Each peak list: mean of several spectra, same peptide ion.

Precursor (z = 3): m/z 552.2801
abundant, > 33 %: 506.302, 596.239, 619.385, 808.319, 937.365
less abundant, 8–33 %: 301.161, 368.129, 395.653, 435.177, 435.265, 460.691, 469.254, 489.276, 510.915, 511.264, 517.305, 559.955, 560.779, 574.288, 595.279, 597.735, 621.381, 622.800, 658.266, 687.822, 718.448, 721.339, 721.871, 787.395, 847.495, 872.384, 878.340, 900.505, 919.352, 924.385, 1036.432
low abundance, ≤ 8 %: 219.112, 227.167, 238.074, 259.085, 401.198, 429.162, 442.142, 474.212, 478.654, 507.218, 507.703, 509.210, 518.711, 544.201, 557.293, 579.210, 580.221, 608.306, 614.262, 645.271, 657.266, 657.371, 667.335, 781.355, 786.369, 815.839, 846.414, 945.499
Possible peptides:
  KGC(cam)YSPDEVLAFLR | 0.99
PTMs: carbamidomethylation on C3 | Calculated monoisotopic mass: 1653.8185 Da | Explained intensity: 53% | Bond coverage: 7 of 13 | Stretches of unproven order: K1-Y4, P6-D7, F12-R14
Peak labels:
* 619.385 = y5
* 506.302 = y4
* 937.365 = b8
* 808.319 = b7
* 596.239 = b5
* 718.448 = y6
* 435.265 = y3
* 1036.432 = b9
* 847.495 = y7
* 489.276 = y4-17
* 395.653 = b7-18^2+
* 919.352 = b8-18
* 518.711 = b9^2+
* 945.499 = y8-17
* 219.112 = int(AF)
* 509.210 = b4
* 579.210 = b5-17
* 429.162 = int(SPDE)

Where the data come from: The sample material stems from Zea mays. Tandem mass spectra were obtained by CID.